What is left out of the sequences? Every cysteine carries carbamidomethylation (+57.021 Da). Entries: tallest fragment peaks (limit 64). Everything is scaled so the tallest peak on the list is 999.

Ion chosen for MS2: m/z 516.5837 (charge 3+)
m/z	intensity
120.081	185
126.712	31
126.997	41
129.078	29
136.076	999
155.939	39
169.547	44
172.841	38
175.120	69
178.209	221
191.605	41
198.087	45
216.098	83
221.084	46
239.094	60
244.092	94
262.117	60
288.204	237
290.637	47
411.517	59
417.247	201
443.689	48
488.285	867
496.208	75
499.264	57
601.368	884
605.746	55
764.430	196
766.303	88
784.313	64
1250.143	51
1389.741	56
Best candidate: ETYFNEYLAELR
Confidence: 99%
Modifications: none
Molecular formula: C71H102N16O23
Calculated mass: 1546.7304 Da
Intensity explained: 79%
Cleavages seen: 6 of 11
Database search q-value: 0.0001
Neutral mass: 1546.729 Da
Order not shown by the fragments: E1-E6
What each peak is: imm F at 120.081; imm Y at 136.076; y1 at 175.120; int. NE-CO at 216.098; int. NE at 244.092; int. FN at 262.117; y2 at 288.204; y3 at 417.247; y4 at 488.285; y5 at 601.368; y6 at 764.430; b6-H2O at 766.303; b6 at 784.313

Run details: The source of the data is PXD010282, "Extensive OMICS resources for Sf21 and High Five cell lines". Species listed for the study: Spodoptera frugiperda and Trichoplusia ni. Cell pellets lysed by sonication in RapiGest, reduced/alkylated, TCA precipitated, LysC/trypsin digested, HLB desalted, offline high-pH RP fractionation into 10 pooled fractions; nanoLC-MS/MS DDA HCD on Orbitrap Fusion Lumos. Sample conditions: strain: High Five; material: cells; extract: tryptic peptides, high pH reversed-phase prefractionated; method: MaxQuant Andromeda peak list, HCD FTMS. Digestion protease: trypsin. Multiply charged fragments may be listed at their singly charged m/z, since the data were charge-deconvoluted.